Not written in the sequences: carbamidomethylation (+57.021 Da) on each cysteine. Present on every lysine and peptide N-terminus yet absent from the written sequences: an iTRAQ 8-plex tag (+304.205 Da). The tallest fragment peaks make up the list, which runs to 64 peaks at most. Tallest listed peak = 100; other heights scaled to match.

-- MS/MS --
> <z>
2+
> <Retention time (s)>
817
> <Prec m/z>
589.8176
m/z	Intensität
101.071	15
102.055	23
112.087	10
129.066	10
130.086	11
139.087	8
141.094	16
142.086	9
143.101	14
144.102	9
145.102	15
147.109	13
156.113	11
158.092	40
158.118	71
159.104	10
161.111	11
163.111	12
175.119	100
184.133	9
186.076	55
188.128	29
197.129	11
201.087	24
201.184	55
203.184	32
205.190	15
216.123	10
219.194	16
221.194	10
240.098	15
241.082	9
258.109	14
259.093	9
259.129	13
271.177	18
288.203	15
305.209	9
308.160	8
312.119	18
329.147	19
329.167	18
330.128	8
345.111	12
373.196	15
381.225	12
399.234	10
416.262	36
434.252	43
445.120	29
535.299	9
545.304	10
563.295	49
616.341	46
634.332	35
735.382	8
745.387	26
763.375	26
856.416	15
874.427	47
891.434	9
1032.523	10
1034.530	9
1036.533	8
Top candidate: EEAEQIR
Certainty: likely
Alternative assignments: EEAEQLR, unlikely
Leucine and isoleucine cannot be told apart here.
Marked peaks (best match):
- y1, 175.119
- b2, 563.295
- y5, 616.341
- b1, 434.252
- y1-NH3, 158.092
- y3, 416.262
- b3, 634.332
- b4, 763.375
- y6, 745.387
- int(EA), 201.087
- immonium E, 102.055
- int(AEQ), 329.147
- y2-NH3, 271.177
- int(EAE-H2O), 312.119
- int(EQ-H2O), 240.098
- y2, 288.203
- y6++, 373.196
- immonium Q, 101.071
- int(EQ), 258.109
- y3-NH3, 399.234
- immonium R-NH3, 112.087
- y4, 545.304
- b5, 891.434
- cleaved tag, 305.209
- a2, 535.299
- int(EAE), 330.128
- a4, 735.382

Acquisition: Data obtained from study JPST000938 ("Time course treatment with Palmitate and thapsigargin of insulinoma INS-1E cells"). Sample origin: Rattus rattus. The sample: material: INS-1E insulinoma cells; strain: INS-1E. Peptides were generated by digestion with trypsin. The instrument in this experiment was LTQ Orbitrap Velos; ions were fragmented by HCD.